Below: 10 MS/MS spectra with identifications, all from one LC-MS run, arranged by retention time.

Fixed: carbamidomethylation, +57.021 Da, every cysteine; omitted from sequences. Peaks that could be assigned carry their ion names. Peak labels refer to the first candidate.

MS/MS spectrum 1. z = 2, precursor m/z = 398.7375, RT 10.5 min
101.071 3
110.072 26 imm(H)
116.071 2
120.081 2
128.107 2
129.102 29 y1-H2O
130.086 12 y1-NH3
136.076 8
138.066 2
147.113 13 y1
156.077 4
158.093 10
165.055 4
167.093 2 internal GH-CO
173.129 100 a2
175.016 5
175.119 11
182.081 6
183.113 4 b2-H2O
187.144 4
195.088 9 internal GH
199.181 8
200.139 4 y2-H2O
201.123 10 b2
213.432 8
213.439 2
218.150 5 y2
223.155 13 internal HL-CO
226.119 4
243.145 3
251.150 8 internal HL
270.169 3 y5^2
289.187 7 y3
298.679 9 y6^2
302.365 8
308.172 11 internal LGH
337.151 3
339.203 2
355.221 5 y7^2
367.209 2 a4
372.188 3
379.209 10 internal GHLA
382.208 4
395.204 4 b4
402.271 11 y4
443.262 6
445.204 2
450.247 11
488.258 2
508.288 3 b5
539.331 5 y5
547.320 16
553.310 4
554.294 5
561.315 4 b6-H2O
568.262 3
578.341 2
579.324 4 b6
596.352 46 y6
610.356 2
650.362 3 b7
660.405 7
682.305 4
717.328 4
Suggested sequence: SLGHLAAK, near certain, 99%
Modifications: none | Precursor error: +0.2 ppm | Observed mass: 795.460 Da

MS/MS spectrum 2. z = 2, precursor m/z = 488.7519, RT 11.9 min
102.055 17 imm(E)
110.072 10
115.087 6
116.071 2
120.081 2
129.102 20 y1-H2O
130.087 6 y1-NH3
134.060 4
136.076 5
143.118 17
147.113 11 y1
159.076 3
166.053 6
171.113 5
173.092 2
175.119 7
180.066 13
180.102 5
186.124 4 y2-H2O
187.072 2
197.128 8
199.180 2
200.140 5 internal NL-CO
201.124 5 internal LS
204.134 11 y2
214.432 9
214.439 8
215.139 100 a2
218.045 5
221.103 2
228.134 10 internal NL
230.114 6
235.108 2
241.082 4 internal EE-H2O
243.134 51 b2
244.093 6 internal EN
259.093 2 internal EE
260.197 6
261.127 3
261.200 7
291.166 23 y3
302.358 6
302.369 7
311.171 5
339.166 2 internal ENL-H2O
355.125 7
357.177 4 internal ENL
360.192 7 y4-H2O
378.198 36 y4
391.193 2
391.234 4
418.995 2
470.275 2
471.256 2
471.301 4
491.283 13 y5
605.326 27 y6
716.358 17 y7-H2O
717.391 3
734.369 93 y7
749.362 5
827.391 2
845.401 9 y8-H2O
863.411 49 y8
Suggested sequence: LEENLSSGK, near certain, 99%
Modifications: none | Precursor error: +2.0 ppm | Observed mass: 975.489 Da

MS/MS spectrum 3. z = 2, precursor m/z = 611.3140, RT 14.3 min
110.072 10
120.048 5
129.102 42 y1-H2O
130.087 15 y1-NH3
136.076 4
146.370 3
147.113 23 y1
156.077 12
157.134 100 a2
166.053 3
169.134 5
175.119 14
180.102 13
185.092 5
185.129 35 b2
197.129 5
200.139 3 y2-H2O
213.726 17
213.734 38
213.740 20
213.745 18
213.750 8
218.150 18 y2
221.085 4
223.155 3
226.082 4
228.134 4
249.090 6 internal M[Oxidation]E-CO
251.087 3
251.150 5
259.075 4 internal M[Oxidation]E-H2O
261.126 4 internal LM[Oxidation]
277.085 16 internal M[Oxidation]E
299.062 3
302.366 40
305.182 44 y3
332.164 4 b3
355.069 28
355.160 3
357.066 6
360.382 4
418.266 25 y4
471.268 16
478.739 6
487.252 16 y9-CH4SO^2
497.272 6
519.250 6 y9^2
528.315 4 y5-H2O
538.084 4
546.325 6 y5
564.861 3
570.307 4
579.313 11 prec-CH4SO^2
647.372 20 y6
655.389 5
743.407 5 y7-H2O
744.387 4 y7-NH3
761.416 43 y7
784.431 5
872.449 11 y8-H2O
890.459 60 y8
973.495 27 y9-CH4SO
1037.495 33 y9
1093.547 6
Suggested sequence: ALM[Oxidation]ENTQLSAK, near certain, 99%
Modifications: oxidation on M3 | Precursor error: +5.2 ppm | Organism: Legionella pneumophila | Observed mass: 1220.613 Da

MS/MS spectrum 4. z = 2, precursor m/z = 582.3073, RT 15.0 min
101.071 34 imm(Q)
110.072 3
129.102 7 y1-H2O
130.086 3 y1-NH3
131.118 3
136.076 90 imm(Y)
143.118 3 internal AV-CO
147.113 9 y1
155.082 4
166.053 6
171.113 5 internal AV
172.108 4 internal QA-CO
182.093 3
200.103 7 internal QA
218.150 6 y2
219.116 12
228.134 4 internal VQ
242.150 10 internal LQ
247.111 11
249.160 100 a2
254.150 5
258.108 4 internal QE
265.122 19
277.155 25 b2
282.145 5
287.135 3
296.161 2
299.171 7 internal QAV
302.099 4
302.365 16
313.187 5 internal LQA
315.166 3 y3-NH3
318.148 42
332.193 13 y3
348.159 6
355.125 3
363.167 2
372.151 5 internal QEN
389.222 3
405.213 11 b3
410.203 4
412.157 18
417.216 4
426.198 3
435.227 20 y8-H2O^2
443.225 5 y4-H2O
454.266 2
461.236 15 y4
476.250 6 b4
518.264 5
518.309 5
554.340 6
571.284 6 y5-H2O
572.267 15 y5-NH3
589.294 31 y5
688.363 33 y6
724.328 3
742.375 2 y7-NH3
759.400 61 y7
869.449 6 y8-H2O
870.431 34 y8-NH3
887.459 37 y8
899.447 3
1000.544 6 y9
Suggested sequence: YLQAVQENAK, near certain, 99%
Modifications: none | Precursor error: +1.6 ppm | Observed mass: 1162.600 Da

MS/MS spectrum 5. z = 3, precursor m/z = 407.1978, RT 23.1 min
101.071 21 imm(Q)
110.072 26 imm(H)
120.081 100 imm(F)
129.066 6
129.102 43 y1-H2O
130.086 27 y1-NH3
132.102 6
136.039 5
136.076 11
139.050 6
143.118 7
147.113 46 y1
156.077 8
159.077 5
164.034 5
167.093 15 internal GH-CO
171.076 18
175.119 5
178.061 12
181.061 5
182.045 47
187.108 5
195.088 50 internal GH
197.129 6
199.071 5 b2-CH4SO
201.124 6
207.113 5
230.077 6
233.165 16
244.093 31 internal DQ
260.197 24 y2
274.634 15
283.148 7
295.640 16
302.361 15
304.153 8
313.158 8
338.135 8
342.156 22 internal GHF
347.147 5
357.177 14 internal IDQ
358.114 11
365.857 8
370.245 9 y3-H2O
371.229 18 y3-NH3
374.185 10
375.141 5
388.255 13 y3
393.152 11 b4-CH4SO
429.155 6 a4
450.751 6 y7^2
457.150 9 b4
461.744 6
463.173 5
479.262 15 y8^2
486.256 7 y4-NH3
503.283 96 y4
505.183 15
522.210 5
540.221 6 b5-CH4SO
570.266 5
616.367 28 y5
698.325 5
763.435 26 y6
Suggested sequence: DM[Oxidation]GHFIDQIK, near certain, 99%
Modifications: oxidation on M2 | Precursor error: +1.0 ppm | Observed mass: 1218.572 Da

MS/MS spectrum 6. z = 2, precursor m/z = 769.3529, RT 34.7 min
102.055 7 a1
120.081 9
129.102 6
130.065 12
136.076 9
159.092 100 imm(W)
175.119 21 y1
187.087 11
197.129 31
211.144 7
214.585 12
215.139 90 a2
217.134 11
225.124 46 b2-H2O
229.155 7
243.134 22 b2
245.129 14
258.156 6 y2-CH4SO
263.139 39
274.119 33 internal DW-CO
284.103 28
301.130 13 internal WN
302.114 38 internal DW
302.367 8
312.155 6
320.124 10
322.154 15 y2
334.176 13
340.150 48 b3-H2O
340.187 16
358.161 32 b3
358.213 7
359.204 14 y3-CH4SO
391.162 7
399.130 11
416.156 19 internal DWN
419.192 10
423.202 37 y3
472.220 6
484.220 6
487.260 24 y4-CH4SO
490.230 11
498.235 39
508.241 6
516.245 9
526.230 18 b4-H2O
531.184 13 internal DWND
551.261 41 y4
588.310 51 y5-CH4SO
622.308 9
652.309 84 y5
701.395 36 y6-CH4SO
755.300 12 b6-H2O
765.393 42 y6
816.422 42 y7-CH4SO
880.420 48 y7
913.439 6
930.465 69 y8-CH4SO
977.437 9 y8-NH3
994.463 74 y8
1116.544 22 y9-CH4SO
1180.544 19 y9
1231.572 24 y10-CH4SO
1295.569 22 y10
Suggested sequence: ELDWNDLTQTM[Oxidation]R, near certain, 99%
Modifications: oxidation on M11 | Precursor error: +2.2 ppm | Observed mass: 1536.691 Da

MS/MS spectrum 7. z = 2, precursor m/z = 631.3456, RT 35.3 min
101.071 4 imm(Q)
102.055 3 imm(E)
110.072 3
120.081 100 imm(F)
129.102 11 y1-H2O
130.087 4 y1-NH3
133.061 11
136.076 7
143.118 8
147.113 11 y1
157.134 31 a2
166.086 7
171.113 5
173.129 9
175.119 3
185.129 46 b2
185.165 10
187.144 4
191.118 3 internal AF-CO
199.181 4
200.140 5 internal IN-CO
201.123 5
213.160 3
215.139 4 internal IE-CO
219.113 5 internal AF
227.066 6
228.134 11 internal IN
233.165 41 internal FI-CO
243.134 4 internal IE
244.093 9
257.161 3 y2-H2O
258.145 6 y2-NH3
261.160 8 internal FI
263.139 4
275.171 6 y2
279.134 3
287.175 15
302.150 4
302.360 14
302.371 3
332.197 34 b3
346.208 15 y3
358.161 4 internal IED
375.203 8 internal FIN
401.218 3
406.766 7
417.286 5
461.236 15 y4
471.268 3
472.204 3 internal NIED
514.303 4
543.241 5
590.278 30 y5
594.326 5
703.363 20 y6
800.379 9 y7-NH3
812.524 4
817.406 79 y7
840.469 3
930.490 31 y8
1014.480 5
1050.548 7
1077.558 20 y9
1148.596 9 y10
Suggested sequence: LAFINIEDAQK, near certain, 99%
Modifications: none | Precursor error: +4.2 ppm | Observed mass: 1260.677 Da

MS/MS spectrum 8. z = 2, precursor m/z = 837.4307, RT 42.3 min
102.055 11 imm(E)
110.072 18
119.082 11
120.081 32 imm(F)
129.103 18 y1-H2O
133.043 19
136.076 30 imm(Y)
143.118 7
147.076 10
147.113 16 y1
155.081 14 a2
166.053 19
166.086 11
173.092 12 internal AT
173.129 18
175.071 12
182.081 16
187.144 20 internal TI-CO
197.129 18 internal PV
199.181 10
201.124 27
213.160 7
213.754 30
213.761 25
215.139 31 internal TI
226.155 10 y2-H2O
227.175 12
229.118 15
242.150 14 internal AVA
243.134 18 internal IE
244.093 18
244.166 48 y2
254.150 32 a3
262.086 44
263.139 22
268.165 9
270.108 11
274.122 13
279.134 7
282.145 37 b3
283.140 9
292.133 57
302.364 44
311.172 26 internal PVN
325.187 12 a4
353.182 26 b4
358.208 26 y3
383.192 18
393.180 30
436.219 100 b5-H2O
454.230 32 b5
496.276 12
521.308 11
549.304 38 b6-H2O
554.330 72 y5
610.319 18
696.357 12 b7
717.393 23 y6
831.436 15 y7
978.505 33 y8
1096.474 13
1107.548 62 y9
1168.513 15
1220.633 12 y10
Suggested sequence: [Gln->pyro-Glu]-QAVATIEFNYPVNPK, near certain, 99%
Modifications: cyclisation to pyroglutamate on the N-terminus | Precursor error: +0.5 ppm | Organism: Legionella pneumophila | Observed mass: 1672.847 Da

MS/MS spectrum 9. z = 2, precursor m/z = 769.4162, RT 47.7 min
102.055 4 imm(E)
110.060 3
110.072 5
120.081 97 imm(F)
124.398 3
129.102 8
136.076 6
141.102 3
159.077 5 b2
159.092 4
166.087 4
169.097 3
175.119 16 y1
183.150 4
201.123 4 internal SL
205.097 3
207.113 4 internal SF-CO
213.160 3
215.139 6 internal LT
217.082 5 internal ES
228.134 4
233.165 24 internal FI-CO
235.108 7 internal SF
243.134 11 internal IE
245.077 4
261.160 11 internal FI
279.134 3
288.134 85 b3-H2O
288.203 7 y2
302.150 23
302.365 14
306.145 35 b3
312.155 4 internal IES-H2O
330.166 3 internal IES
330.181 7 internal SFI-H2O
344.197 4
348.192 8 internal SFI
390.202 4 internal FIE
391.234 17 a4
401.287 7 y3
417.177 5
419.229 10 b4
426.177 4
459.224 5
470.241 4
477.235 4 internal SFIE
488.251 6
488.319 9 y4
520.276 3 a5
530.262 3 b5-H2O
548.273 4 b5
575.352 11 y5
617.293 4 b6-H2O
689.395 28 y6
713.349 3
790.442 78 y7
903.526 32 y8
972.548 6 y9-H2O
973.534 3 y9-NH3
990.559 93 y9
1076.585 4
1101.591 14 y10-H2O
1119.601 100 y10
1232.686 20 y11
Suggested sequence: ASFIESLTNSSLLR, near certain, 99%
Modifications: none | Precursor error: +2.0 ppm | Observed mass: 1536.818 Da

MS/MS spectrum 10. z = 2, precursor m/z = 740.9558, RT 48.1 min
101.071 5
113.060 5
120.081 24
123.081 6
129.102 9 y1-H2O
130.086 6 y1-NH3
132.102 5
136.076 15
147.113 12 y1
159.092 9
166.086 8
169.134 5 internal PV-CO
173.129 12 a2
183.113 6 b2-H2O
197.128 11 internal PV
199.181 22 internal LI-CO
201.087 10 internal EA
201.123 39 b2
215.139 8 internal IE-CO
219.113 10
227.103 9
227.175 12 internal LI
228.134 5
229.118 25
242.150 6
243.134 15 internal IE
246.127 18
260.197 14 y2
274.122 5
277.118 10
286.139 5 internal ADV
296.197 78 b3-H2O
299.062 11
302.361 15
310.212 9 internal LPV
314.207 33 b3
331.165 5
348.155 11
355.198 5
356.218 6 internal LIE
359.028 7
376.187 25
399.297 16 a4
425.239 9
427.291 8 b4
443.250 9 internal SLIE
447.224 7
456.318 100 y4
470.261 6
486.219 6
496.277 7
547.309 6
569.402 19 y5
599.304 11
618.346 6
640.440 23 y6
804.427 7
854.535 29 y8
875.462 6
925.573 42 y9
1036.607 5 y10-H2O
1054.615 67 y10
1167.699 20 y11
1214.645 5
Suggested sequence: LSLIEADVALPVIK, near certain, 99%
Modifications: none | Precursor error: +3.9 ppm | Organism: Legionella pneumophila | Observed mass: 1479.897 Da

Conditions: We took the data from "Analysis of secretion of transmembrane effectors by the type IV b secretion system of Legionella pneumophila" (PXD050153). Organism of origin: Legionella pneumophila. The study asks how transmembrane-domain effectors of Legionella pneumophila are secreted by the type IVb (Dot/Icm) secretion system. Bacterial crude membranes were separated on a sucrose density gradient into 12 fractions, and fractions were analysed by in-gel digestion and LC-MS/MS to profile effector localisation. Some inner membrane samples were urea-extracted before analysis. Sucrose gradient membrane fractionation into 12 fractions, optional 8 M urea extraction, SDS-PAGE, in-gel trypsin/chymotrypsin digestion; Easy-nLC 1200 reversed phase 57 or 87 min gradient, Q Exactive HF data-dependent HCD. Enzymatic digestion was performed using trypsin. The method of fragmentation was HCD.